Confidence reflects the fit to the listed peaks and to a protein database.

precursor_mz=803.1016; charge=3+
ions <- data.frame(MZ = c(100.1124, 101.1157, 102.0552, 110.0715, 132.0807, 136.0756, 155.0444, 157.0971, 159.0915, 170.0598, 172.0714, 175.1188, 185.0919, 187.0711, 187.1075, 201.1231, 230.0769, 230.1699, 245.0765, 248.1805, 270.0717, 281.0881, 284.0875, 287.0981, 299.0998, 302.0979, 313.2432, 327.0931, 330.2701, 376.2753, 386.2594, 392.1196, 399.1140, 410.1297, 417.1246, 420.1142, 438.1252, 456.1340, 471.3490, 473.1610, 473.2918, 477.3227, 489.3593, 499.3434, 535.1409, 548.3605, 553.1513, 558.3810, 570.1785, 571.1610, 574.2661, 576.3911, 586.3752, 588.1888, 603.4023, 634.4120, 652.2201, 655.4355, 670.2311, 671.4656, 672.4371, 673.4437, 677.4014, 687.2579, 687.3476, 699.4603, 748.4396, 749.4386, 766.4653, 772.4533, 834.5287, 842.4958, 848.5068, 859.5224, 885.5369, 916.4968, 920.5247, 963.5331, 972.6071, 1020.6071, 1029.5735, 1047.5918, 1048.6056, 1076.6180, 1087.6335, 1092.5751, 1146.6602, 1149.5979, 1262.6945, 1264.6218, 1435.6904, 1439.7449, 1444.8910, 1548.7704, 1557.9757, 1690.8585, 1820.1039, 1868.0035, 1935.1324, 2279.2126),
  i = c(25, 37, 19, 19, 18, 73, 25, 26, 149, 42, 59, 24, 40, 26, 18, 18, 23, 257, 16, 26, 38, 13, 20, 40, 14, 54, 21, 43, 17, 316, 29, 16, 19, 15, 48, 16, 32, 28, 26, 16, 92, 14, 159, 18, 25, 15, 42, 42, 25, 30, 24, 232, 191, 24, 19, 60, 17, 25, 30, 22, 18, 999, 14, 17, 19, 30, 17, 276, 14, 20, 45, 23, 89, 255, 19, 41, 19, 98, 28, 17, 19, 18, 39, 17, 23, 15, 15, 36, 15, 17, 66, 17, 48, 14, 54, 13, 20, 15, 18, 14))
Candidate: GNDGEDVYLK[TMT6plex]DIWPSIK[TMT6plex]
Confidence: 0.99
Lower-ranked matches: none close
Chemical formula: C104[13C]8H173N23[15N]2O33; Precursor mass error: -0.3 ppm; Intensity explained: 77%; Cleavages seen: 14 of 16; Protein match: Aconitate hydratase A (acnA, P63433); Residues: 584-600; Species: Staphylococcus aureus
Matched peaks:
102.0552 Imm-E
136.0756 Imm-Y
155.0444 b2-NH3
157.0971 internal PS-CO
159.0915 Imm-W
172.0714 b2
185.0919 internal PS
187.0711 internal GE
201.1231 internal SI
230.0769 internal ND
230.1699 tag ion
245.0765 internal ED
270.0717 b3-NH3
284.0875 internal DGE-H2O
287.0981 b3
302.0979 internal DGE
327.0931 b4-NH3
376.2753 y1
417.1246 internal DGED
456.1340 b5-NH3
471.3490 y2-H2O
473.1610 b5
473.2918 internal K[TMT6plex]D
489.3593 y2
558.3810 y3-H2O
570.1785 b6-H2O
571.1610 b6-NH3
576.3911 y3
586.3752 internal LK[TMT6plex]D
588.1888 b6
634.4120 internal YLK[TMT6plex]
655.4355 y4-H2O
670.2311 b7-NH3
673.4437 y4
687.2579 b7
699.4603 internal LK[TMT6plex]DI
749.4386 internal YLK[TMT6plex]D
772.4533 internal K[TMT6plex]DIW
842.4958 y5-NH3
859.5224 y5
972.6071 y6
1087.6335 y7
1435.6904 b11
1444.8910 y8
1548.7704 b12
1557.9757 y9
1820.1039 y11
1935.1324 y12

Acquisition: In terms of species, the sample is from Staphylococcus aureus. Enzyme: trypsin. Data acquired on Q Exactive.